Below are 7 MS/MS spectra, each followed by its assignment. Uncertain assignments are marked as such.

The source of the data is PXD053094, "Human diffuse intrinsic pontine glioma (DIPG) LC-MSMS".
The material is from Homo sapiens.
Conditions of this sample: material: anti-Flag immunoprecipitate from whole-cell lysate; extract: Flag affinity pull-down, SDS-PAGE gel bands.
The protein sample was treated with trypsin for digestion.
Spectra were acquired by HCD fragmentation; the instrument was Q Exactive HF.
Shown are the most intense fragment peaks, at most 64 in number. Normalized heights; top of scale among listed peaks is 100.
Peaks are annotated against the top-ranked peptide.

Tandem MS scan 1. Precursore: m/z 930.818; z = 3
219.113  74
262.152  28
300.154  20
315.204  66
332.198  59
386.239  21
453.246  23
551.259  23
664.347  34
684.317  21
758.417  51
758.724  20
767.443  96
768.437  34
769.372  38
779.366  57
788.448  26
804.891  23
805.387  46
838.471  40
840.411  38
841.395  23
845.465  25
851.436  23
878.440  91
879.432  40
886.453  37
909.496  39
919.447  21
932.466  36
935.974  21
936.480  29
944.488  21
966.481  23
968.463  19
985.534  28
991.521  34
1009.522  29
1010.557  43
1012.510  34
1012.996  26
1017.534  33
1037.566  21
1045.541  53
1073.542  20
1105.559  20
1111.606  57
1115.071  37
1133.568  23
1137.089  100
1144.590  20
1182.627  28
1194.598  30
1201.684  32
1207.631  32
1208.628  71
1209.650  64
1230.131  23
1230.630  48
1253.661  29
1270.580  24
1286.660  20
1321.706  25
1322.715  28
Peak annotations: no ion series assigned
Candidate peptides: unidentified

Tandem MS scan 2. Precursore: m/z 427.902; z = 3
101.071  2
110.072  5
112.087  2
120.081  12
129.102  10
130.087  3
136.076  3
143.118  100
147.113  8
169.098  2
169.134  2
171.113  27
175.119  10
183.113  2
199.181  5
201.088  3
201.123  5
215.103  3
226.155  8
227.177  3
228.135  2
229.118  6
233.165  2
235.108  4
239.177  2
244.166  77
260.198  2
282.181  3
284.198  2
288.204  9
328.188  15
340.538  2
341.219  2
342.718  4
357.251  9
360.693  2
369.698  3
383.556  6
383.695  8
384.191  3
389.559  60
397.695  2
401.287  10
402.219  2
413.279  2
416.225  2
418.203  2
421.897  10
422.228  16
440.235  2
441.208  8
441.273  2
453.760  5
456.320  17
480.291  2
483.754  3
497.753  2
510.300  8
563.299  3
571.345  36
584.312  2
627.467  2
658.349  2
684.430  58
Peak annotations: {"175.119": "y1 +R", "288.204": "y2 +L", "401.287": "y3 +L", "453.760": "y7^2", "510.300": "y8^2 +L", "340.538": "y8^3", "389.559": "y9^3 +F", "441.208": "b7^2", "497.753": "b8^2 +L", "235.108": "a2", "421.897": "prec-18^3", "422.228": "prec-17^3", "112.087": "imm. R-17", "120.081": "imm. F"}
Candidate peptides:
1. DFLLKPELLR and a calcium ion in place of two protons (+37.947 Da), position not fixed by the fragments	0.30

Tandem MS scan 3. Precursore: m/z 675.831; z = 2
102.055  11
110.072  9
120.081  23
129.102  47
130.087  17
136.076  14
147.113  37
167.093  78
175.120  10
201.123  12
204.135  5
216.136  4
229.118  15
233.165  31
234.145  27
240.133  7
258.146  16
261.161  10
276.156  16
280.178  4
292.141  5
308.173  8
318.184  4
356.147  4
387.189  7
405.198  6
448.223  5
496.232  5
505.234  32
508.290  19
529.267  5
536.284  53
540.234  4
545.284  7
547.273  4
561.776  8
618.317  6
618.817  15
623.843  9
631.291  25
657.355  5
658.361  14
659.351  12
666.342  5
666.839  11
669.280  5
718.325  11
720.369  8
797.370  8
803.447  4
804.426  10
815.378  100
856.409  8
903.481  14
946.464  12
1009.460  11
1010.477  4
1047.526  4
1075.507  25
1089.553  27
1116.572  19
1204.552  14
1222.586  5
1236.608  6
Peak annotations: no ion series assigned
Candidate peptides: unidentified

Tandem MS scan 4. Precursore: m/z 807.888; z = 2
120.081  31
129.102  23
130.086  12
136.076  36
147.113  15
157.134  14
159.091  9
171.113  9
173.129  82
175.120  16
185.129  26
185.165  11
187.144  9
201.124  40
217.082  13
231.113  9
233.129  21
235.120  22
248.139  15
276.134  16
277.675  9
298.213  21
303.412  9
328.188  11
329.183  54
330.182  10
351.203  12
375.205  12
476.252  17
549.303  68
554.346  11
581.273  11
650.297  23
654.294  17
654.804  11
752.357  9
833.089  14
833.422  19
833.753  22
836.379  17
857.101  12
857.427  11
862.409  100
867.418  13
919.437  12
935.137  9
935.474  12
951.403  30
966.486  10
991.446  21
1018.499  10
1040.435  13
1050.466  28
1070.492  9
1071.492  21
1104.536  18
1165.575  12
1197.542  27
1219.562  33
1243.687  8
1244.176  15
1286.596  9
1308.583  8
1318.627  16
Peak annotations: {"147.113": "y1 +K", "351.203": "y3 +GF", "549.303": "y5 +PT", "1286.596": "y10", "201.124": "b2 +SI", "329.183": "b3 +Q", "476.252": "b4 +F", "129.102": "y1-18", "130.086": "y1-17", "173.129": "a2", "375.205": "internal QFV", "120.081": "imm. F", "159.091": "imm. W"}
Candidate peptides:
1. SIQFVDW[Oxidation]C[Propionamide]PTGFK	0.75

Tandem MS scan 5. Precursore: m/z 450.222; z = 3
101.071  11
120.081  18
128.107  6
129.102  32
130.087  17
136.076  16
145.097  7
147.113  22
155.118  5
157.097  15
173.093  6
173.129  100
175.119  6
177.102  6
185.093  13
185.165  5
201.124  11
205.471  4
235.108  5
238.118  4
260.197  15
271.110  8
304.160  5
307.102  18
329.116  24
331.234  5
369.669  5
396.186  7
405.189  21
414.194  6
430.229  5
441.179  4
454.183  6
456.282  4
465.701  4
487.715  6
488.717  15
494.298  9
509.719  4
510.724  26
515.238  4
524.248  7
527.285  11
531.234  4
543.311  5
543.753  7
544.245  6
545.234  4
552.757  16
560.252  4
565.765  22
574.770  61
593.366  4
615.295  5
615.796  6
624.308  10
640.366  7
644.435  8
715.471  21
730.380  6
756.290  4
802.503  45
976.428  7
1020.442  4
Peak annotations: {"147.113": "y1 +K", "260.197": "y2 +L", "331.234": "y3 +A", "494.298": "y4 +Y", "593.366": "y5 +V", "524.248": "y9^2", "574.770": "y10^2 +T", "624.308": "y11^2 +V", "201.124": "b2 +TV", "756.290": "b7", "129.102": "y1-18", "130.087": "y1-17", "515.238": "y9-18^2", "565.765": "y10-18^2", "615.295": "y11-18^2", "615.796": "y11-17^2", "173.129": "a2", "145.097": "internal TA-28", "173.093": "internal TA", "235.108": "internal YA", "136.076": "imm. Y"}
Candidate peptides:
1. TVTAMDVVYALK plus a calcium ion in place of two protons (+37.947 Da), site not determined	0.90

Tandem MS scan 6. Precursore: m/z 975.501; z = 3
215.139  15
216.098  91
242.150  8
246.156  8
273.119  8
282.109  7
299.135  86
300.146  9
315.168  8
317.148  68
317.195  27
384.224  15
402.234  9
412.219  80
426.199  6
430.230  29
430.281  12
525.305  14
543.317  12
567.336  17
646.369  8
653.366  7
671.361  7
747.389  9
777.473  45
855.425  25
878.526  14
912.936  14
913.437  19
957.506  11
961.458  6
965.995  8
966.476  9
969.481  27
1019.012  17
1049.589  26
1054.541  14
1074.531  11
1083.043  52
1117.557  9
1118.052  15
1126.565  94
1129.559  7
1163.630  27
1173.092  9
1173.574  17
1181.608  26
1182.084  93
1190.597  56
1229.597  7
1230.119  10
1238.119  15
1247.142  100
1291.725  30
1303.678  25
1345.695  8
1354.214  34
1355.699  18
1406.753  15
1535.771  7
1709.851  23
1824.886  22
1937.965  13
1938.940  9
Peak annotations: {"246.156": "y2 +AR", "317.195": "y3 +A", "430.281": "y4 +I", "567.336": "y5 +H", "777.473": "y7 +PL", "878.526": "y8 +T", "1049.589": "y10 +GN", "525.305": "y10^2", "1163.630": "y11 +N", "1291.725": "y12 +K", "646.369": "y12^2", "1406.753": "y13 +D", "1535.771": "y14 +E", "1709.851": "y15 +C[Propionamide]", "855.425": "y15^2", "1824.886": "y16 +D", "912.936": "y16^2", "1937.965": "y17 +I", "969.481": "y17^2", "1019.012": "y18^2 +V", "1054.541": "y19^2 +A", "1083.043": "y20^2 +G", "1126.565": "y21^2 +S", "1190.597": "y22^2 +Q", "1247.142": "y23^2 +I", "1303.678": "y24^2 +I", "1354.214": "y25^2 +T", "216.098": "b2 +SQ", "317.148": "b3 +T", "430.230": "b4 +I", "543.317": "b5 +I", "671.361": "b6 +Q", "1074.531": "y20-17^2", "1117.557": "y21-18^2", "1118.052": "y21-17^2", "1182.084": "y22-17^2", "1345.695": "y25-17^2", "299.135": "b3-18", "412.219": "b4-18", "653.366": "b6-18", "1238.119": "b23-18^2", "402.234": "a4", "215.139": "internal TI", "242.150": "internal IQ", "273.119": "internal QSG", "315.168": "internal SGAV", "913.437": "y16^2 isotope"}
Candidate peptides:
1. SQTIIQSGAVIDC[Propionamide]EDKNGNTPLHIAAR picked at isotope +2	0.99

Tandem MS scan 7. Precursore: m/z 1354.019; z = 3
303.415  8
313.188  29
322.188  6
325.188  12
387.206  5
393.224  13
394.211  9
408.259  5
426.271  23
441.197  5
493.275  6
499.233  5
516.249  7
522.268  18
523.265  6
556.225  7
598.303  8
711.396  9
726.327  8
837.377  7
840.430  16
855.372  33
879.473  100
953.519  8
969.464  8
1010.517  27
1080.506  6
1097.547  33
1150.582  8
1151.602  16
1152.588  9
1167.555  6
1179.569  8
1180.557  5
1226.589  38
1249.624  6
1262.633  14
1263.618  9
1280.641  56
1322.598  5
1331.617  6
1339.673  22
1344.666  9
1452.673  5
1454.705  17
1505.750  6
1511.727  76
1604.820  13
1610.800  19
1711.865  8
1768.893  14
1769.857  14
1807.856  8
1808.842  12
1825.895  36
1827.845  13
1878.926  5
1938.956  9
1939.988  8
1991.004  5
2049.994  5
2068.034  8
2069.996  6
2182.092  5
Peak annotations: {"322.188": "y2 +FR", "393.224": "y3 +A", "522.268": "y4 +E", "879.473": "y7 +PFI", "1010.517": "y8 +M", "1097.547": "y9 +S", "1226.589": "y10 +E", "1339.673": "y11 +I", "1454.705": "y12 +D", "1511.727": "y13 +G", "1610.800": "y14 +V", "1825.895": "y17 +GGT", "1938.956": "y18 +L", "2068.034": "y19 +E", "313.188": "b3 +QAL", "426.271": "b4 +I", "1151.602": "b11", "1280.641": "b12 +E", "1505.750": "b14 +PQ", "1604.820": "b15 +V", "1991.004": "b18 +C[Propionamide]VI", "1080.506": "y9-17", "1807.856": "y17-18", "1808.842": "y17-17", "2049.994": "y19-18", "408.259": "b4-18", "1262.633": "b12-18", "1263.618": "b12-17", "325.188": "internal PQV", "387.206": "internal C[Propionamide]VI", "441.197": "internal PVDE", "499.233": "internal PQVC[Propionamide]", "516.249": "internal C[Propionamide]VIE", "556.225": "internal PVDED", "598.303": "internal PQVC[Propionamide]V"}
Candidate peptides:
1. QALIPVDEDGLEPQVC[Propionamide]VIELGGTVGDIESMPFIEAFR picked at isotope +2	0.99